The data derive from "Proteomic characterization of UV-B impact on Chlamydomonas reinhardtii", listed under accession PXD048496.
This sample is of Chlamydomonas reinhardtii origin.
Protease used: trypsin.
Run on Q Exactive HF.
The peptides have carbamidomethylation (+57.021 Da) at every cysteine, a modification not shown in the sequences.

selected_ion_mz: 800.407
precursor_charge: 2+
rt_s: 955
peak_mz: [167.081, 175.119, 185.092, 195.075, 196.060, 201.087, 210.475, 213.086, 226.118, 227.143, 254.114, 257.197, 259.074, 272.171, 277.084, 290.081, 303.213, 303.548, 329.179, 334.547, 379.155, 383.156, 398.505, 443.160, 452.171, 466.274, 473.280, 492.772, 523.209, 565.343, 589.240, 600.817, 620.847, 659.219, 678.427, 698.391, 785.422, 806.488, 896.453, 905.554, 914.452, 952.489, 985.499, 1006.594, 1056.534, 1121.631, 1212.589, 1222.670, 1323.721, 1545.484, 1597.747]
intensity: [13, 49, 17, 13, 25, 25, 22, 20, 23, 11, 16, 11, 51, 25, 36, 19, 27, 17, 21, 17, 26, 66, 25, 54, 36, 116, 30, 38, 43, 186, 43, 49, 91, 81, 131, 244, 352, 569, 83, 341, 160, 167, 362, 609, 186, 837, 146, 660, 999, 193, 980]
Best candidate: EM[Oxidation]TTDTVQIVYKR
Confidence: almost certain
Elemental formula: C68H114N18O24S; Theoretical neutral mass: 1598.7974 Da; Explained intensity: 56%; Bonds covered: 11 of 12; Neutral mass: 1598.799 Da; Order taken from the database: E1-M2
Peak identities:
mz,ion
175.119,y1+
213.086,b2-CH4SO+
259.074,b2-H2O+
277.084,b2+
303.213,y2+
329.179,int. TVQ
466.274,y3+
565.343,y4+
678.427,y5+
806.488,y6+
905.554,y7+
1006.594,y8+
1121.631,y9+
1222.670,y10+
1323.721,y11+